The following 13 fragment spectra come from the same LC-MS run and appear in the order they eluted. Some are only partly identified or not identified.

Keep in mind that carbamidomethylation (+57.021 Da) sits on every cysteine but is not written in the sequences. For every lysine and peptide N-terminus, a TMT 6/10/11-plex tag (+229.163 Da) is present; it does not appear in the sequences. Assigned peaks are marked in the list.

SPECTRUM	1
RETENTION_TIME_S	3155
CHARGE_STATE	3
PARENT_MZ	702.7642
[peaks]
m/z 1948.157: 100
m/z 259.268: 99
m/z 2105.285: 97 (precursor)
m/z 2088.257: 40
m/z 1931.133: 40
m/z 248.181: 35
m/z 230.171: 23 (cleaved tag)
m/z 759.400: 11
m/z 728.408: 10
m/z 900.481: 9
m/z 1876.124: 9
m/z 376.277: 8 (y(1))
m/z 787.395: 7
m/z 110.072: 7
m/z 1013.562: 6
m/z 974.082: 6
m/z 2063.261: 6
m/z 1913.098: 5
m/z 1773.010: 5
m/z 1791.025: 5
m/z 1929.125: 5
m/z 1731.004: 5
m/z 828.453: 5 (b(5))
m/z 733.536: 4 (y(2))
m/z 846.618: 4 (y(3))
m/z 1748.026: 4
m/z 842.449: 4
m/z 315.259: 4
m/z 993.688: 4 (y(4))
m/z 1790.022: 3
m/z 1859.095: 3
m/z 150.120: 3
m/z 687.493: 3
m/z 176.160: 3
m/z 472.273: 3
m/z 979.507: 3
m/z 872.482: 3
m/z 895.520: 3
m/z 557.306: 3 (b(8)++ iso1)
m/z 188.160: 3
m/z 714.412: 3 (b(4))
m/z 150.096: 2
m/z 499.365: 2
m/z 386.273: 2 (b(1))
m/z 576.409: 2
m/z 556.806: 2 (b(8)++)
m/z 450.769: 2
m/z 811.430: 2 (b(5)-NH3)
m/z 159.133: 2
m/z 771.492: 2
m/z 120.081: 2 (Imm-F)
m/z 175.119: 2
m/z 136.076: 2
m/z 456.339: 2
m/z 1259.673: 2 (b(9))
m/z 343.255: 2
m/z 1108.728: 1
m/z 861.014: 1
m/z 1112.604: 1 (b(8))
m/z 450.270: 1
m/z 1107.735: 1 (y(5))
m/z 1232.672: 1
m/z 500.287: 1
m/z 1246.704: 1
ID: RQAENVANFLKK via the M+1 peak
How sure: fairly high, 90%
Runners-up: nothing close
Modified residues: only the fixed ones; Calculated monoisotopic mass: 2104.2725 Da

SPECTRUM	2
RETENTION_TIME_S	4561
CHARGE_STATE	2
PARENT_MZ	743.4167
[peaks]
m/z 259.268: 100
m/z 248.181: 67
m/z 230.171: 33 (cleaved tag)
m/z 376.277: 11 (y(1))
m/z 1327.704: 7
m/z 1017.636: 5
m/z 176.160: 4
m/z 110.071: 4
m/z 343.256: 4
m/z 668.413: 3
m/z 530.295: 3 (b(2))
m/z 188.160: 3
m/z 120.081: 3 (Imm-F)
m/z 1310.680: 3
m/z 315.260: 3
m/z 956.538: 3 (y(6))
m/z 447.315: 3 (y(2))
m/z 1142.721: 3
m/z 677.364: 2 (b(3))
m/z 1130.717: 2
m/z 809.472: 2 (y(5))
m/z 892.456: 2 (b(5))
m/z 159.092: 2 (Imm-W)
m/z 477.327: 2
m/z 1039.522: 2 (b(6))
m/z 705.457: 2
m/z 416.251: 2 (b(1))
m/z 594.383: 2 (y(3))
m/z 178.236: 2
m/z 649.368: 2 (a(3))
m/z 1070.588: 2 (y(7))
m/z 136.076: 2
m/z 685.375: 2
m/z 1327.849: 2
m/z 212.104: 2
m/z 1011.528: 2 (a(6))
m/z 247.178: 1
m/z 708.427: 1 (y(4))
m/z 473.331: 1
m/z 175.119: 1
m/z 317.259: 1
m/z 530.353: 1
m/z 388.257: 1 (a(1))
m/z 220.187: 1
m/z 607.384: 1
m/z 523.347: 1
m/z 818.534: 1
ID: WNFTNFAK
How sure: fairly high, 90%
Runners-up: nothing close
Modified residues: only the fixed ones; Calculated monoisotopic mass: 1484.8182 Da

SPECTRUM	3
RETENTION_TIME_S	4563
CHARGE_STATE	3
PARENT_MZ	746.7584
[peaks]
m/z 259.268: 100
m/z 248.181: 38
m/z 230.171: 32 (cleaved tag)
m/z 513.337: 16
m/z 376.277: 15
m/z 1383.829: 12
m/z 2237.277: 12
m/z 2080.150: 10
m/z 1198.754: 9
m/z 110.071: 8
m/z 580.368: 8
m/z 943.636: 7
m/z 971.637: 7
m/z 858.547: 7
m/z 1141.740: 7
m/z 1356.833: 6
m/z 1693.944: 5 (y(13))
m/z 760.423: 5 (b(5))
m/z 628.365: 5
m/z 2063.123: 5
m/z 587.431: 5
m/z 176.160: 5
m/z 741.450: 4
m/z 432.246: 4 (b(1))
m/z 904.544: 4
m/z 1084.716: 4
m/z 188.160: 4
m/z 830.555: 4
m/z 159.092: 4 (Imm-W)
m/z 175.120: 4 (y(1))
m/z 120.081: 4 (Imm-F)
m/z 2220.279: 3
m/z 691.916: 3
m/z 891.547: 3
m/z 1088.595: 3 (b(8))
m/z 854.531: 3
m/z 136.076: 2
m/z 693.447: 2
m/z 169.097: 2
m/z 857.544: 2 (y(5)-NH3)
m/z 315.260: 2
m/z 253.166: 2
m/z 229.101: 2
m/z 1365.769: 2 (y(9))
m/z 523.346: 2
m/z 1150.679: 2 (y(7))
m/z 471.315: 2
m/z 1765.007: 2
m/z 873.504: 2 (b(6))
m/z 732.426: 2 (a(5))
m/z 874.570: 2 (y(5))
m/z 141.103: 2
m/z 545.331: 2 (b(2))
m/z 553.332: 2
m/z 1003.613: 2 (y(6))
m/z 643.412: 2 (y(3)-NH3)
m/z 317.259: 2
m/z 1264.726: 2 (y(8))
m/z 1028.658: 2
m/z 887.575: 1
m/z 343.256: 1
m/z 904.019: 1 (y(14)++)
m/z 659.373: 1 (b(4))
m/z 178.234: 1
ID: W[+15.9949]LGGTLTNFETIQKR
How sure: low, 40%
Runners-up: nothing close

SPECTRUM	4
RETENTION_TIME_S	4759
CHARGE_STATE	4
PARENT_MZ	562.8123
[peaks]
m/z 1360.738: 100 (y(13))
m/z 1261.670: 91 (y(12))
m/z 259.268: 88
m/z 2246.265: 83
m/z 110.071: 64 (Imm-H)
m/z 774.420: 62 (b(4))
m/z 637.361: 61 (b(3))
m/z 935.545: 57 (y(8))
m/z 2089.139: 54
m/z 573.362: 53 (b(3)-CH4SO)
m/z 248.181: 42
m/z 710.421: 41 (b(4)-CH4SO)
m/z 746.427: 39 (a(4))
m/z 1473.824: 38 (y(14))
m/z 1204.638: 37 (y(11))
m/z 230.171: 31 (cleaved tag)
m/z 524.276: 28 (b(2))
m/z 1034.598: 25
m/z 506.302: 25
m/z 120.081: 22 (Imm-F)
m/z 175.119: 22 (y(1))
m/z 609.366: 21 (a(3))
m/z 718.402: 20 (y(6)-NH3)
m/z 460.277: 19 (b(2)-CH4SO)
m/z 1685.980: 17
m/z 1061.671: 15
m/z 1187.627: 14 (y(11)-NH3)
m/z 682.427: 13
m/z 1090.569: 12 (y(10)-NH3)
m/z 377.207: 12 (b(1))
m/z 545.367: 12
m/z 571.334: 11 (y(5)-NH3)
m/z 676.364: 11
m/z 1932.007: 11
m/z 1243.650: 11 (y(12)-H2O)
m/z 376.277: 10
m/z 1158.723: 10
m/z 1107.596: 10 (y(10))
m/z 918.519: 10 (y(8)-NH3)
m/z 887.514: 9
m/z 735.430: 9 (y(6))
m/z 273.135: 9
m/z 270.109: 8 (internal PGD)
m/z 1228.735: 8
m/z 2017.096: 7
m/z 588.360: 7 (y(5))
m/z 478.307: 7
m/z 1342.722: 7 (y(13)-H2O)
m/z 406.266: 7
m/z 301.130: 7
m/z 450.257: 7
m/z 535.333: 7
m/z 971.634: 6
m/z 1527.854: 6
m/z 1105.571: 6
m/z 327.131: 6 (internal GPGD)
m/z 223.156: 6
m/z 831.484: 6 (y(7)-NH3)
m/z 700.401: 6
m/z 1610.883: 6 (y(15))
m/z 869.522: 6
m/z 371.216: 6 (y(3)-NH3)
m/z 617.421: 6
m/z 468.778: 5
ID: M[+15.9949]FIHIVGPGDSLFSIGRR via the M+1 peak
How sure: high, 99%
Runners-up: nothing close
Modified residues: oxidation on M1; Calculated monoisotopic mass: 2246.2197 Da

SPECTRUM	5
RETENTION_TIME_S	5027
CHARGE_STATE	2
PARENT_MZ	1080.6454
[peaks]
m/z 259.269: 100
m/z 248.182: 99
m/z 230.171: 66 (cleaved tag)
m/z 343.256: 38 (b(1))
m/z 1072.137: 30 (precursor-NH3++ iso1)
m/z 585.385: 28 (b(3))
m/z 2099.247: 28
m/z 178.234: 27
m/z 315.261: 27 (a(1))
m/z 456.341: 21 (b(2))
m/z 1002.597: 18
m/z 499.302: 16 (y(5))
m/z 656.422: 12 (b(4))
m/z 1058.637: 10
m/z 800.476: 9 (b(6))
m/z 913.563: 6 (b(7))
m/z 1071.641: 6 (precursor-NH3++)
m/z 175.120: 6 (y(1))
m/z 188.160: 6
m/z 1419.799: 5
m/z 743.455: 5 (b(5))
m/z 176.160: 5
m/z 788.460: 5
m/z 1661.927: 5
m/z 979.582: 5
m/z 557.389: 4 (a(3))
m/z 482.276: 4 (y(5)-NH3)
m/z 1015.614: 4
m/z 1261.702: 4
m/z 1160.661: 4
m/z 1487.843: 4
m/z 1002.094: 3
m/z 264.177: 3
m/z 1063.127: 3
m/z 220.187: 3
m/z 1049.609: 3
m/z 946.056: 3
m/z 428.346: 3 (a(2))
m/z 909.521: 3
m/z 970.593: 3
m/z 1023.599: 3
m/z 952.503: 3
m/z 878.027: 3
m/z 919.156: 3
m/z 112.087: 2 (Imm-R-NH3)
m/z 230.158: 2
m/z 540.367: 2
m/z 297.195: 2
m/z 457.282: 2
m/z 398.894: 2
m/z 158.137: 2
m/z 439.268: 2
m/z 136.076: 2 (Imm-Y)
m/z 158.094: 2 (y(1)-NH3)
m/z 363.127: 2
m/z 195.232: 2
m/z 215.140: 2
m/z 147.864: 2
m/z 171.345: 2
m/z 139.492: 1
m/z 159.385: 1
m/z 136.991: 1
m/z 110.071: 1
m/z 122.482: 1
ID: ILEASGLTYTIIRPGGLR via the M+1 peak
How sure: high, 99%
Runners-up: nothing close
Modified residues: only the fixed ones; Calculated monoisotopic mass: 2158.2677 Da

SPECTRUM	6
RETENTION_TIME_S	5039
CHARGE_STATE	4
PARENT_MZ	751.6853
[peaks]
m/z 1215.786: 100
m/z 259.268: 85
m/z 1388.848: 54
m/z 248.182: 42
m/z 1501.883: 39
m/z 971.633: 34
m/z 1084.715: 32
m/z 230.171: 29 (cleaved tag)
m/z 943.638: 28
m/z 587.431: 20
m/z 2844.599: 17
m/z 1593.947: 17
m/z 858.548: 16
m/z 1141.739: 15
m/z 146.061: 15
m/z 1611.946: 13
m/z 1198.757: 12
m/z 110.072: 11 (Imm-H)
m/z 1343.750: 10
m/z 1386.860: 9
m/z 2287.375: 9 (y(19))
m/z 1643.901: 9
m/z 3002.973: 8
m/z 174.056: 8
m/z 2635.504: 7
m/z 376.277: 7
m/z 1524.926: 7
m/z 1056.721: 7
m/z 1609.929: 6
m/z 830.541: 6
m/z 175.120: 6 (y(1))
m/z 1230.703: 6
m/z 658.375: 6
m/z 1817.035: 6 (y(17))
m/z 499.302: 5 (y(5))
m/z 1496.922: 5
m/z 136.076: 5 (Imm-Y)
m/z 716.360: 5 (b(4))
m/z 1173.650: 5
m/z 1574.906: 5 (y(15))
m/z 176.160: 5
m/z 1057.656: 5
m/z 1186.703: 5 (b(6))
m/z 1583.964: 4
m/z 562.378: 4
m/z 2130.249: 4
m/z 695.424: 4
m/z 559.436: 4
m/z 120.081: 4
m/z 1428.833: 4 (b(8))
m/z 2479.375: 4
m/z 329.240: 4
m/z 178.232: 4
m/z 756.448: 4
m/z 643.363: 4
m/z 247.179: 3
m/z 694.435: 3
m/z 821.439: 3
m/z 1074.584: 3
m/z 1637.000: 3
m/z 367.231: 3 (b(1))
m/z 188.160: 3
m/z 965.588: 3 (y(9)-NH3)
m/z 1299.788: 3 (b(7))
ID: HYADKILEASGLTYTIIRPGGLR via the M+1 peak
How sure: fairly high, 90%
Runners-up: nothing close
Modified residues: only the fixed ones; Calculated monoisotopic mass: 3001.7119 Da

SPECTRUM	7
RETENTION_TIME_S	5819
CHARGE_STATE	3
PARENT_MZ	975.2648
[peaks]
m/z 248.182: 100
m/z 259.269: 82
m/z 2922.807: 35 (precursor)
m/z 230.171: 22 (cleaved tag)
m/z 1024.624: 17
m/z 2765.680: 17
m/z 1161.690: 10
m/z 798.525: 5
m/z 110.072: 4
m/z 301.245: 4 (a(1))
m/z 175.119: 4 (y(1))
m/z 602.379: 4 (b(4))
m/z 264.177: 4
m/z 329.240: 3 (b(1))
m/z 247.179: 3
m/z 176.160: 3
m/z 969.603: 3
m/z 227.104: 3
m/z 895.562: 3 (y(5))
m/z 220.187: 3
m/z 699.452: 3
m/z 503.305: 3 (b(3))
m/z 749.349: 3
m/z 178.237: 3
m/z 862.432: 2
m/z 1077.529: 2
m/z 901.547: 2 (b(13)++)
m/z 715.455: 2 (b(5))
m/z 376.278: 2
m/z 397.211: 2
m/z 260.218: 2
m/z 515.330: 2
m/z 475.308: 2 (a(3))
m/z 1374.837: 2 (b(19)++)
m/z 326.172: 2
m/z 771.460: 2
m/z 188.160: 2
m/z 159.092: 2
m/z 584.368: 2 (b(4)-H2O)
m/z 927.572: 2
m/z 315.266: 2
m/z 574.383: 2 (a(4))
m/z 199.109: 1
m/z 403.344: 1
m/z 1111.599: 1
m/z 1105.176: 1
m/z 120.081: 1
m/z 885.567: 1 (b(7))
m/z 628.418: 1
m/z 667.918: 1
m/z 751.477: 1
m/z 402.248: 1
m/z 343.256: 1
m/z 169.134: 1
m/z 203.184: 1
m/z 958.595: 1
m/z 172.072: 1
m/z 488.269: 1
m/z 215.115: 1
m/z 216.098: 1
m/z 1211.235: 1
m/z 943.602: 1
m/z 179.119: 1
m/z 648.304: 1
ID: VSSVLGLTISKEELISIYKR via the M+1 peak
How sure: fairly high, 90%
Runners-up: nothing close
Modified residues: only the fixed ones; Calculated monoisotopic mass: 2921.7774 Da

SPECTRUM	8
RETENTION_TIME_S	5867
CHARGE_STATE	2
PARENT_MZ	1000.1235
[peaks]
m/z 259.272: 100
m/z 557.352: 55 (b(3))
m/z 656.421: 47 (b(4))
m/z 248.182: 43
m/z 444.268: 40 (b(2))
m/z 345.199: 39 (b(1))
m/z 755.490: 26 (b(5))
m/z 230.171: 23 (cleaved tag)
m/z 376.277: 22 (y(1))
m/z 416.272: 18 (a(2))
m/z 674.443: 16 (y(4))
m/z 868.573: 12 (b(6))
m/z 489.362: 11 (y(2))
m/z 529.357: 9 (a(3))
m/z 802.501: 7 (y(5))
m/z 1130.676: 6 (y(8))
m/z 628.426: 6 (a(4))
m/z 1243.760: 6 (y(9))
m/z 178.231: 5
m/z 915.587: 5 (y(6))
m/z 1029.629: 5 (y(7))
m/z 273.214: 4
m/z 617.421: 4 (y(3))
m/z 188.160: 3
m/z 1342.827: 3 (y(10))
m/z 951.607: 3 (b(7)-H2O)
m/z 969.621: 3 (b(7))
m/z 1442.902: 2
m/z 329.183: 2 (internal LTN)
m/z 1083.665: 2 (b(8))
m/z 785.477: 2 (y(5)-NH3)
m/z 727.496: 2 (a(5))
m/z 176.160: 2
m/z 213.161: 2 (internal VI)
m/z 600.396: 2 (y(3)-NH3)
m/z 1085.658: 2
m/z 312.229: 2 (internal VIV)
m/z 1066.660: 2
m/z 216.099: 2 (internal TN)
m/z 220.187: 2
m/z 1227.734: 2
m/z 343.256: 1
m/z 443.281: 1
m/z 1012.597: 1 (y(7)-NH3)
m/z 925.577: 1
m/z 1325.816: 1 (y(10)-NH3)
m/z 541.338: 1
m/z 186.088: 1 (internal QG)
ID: DVIVVLTNLQGQIK via the M+1 peak
How sure: high, 99%
Runners-up: nothing close
Modified residues: only the fixed ones; Calculated monoisotopic mass: 1997.2291 Da

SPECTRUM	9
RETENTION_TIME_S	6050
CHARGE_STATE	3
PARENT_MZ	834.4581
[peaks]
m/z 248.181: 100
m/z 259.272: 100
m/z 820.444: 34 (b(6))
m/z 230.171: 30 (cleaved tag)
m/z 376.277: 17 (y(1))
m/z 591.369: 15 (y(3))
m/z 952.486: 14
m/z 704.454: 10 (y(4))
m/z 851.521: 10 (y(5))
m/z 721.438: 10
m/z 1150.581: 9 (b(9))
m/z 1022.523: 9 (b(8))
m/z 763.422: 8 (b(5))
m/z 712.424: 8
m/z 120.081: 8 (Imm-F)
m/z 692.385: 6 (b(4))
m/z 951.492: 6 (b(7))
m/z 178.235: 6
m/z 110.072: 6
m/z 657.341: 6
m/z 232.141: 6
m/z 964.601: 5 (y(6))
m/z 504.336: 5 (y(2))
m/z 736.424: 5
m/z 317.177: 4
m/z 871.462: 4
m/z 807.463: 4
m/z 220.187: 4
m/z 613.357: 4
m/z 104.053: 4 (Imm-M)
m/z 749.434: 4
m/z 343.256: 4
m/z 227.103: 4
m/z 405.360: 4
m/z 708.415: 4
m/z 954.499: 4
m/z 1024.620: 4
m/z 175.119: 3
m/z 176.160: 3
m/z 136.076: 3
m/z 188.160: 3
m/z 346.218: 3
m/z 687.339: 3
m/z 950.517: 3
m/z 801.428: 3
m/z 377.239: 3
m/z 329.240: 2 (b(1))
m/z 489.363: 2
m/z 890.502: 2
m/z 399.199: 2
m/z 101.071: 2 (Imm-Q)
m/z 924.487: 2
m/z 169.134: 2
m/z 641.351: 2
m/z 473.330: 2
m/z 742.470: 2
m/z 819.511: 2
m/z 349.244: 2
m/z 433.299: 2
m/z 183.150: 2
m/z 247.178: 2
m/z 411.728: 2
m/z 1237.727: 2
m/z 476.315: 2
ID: VSFEAGMAQLGGSALFLSQK via the M+2 peak
How sure: high, 98%
Runners-up: nothing close
Modified residues: only the fixed ones; Calculated monoisotopic mass: 2498.3609 Da

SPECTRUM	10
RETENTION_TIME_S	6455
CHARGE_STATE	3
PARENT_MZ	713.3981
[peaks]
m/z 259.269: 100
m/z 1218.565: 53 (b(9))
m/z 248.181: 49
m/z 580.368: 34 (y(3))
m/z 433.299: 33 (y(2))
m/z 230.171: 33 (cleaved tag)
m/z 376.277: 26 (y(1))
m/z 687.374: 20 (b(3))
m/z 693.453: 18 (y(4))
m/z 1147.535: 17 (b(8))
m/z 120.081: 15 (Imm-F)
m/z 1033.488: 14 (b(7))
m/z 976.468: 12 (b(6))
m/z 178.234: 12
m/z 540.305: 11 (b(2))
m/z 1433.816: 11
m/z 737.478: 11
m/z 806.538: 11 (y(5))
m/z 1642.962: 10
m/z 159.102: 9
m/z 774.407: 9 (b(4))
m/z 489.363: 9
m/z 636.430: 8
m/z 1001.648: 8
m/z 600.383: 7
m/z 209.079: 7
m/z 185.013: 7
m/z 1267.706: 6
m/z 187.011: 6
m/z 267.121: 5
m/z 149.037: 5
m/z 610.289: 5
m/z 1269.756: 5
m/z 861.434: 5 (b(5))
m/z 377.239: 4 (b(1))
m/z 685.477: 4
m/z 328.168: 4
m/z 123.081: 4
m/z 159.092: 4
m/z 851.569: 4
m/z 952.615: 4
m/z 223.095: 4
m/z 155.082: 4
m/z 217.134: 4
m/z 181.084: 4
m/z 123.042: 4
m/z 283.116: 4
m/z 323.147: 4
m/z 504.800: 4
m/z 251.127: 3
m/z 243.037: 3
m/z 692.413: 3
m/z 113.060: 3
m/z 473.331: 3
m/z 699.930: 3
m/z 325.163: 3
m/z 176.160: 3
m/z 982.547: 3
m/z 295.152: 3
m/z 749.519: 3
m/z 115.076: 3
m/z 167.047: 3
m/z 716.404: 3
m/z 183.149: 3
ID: FYFSSDGNALLLFGK via the M+1 peak
How sure: high, 99%
Runners-up: nothing close
Modified residues: only the fixed ones; Calculated monoisotopic mass: 2136.1661 Da

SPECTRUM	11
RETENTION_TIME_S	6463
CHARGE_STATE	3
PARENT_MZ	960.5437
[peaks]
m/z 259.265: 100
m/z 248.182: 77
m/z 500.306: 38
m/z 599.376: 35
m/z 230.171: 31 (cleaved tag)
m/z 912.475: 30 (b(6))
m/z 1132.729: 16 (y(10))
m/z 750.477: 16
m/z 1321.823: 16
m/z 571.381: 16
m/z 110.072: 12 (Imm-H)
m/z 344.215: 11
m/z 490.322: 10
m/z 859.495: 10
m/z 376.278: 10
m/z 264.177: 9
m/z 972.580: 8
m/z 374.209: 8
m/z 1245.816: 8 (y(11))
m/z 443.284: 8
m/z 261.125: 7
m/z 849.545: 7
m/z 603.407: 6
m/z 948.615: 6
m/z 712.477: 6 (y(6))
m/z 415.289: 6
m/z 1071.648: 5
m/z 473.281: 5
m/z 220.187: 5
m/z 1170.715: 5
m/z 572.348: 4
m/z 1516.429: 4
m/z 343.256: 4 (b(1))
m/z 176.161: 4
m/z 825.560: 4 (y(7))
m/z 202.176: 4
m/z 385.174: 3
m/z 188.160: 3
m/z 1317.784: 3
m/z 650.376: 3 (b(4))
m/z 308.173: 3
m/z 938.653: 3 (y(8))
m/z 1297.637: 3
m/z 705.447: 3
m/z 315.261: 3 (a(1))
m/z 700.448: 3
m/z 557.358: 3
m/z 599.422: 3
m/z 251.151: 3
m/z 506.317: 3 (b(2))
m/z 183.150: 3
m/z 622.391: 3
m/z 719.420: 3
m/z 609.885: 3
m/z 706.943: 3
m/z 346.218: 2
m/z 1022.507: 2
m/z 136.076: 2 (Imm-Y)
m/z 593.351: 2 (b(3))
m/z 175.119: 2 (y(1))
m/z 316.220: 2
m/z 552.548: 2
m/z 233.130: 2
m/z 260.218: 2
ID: LYSGFDPTADSLHIGHLLPILTLR via the M+1 peak
How sure: fairly high, 90%
Runners-up: nothing close
Modified residues: only the fixed ones; Calculated monoisotopic mass: 2877.5956 Da

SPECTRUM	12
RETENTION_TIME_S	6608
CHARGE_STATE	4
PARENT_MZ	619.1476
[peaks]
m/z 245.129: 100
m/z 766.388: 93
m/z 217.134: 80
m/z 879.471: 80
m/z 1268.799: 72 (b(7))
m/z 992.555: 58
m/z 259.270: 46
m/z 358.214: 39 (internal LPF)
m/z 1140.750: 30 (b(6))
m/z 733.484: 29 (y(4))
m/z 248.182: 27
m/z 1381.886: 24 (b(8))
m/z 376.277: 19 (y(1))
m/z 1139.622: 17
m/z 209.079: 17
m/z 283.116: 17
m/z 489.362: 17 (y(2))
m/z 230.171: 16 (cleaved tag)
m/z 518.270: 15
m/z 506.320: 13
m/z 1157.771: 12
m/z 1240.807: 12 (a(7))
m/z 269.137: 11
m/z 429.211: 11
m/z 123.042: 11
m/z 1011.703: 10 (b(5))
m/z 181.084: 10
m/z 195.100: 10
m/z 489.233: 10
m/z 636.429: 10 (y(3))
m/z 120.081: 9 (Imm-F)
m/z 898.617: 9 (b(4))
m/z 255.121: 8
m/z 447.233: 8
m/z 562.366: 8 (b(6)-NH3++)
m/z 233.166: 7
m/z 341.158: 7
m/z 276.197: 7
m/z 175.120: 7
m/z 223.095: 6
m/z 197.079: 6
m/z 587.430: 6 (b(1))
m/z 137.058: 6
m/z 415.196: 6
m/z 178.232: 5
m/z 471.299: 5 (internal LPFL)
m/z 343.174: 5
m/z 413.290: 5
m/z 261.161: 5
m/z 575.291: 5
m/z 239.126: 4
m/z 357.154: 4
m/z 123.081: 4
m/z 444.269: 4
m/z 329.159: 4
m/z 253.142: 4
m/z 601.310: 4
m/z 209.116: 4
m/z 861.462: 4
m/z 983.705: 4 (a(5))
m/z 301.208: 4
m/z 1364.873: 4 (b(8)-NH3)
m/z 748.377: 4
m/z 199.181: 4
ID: KPITIEQLPFLPFIK via the M+2 peak
How sure: high, 99%
Runners-up: nothing close
Modified residues: only the fixed ones; Calculated monoisotopic mass: 2470.5536 Da

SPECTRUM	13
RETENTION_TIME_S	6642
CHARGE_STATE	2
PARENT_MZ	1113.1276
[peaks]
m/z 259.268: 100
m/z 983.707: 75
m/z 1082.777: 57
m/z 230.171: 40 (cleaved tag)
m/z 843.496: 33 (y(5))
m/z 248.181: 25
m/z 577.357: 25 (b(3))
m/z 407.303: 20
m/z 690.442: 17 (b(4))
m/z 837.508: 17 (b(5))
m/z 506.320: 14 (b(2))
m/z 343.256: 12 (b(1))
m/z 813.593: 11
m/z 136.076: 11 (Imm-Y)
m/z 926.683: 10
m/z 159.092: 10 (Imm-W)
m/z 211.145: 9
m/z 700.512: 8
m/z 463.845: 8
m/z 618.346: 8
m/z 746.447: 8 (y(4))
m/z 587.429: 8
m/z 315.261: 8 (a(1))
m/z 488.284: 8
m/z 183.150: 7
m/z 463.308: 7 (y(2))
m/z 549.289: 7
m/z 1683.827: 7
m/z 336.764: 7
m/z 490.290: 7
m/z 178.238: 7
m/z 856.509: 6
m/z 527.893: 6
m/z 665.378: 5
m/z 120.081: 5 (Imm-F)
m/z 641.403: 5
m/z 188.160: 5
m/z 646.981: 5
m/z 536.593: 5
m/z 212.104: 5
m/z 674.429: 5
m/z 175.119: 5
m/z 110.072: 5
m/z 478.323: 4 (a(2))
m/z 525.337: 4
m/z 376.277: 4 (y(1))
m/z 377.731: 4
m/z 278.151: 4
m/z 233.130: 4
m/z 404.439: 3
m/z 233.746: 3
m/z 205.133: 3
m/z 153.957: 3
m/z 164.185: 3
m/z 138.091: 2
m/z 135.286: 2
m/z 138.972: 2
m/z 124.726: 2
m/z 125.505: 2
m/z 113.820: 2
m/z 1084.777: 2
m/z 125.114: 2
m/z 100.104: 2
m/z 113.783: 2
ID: LYALFAQACLPPWSK via the M+2 peak
How sure: high, 99%
Runners-up: nothing close
Modified residues: only the fixed ones; Calculated monoisotopic mass: 2222.2328 Da

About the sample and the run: Sample origin: Bacillus subtilis PY79. Digest: trypsin. Mass spectrometer used: Orbitrap Fusion.